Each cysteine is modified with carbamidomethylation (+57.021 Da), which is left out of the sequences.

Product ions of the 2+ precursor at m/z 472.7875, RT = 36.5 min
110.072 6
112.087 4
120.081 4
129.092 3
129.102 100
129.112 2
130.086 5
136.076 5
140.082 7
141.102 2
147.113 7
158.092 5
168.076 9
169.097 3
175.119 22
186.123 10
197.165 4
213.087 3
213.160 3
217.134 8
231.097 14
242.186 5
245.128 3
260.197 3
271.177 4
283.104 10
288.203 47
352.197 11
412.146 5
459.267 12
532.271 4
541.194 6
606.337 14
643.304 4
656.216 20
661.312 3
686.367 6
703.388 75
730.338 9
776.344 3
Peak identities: 175.119 y1 | 288.203 y2 | 459.267 y4 | 606.337 y5 | 703.388 y6 | 352.197 y6^2+ | 242.186 b2 | 158.092 y1-17 | 271.177 y2-17 | 686.367 y6-17 | 217.134 int. PF-28 | 245.128 int. PF | 112.087 immonium R-17 | 120.081 immonium F | 129.112 immonium R
Plausible peptides:
#1 KLPFNGLR: 40%
#2 KLFPNGLR: 30%
#3 LKPFGVQR: 15%
#4 something unlisted: 15%
Observed mass: 943.560 Da

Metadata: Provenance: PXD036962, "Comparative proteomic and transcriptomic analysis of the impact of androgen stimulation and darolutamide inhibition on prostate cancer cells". The sample analysed here came from Homo sapiens. Recorded for this sample: strain: VCaP; material: prostate cancer cell line. Enzymatic digestion was performed using trypsin. Acquisition details: instrument Q Exactive Plus, fragmentation HCD.